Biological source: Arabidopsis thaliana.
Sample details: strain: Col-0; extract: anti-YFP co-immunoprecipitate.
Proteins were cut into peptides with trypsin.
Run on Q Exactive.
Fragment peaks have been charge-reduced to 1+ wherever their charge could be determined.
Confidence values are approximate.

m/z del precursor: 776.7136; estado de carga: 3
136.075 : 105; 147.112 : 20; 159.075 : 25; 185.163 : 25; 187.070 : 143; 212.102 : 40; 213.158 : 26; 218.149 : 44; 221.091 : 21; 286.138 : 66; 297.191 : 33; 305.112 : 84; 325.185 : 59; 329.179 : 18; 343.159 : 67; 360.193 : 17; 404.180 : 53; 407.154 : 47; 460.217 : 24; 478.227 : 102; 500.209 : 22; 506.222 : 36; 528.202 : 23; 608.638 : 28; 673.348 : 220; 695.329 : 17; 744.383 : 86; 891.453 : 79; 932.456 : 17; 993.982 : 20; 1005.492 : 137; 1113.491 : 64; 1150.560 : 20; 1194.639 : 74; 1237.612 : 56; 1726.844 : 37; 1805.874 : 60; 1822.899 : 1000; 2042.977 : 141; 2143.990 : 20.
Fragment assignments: nothing assigned
Best candidate: no peptide assigned
Measured neutral mass: 2327.119 Da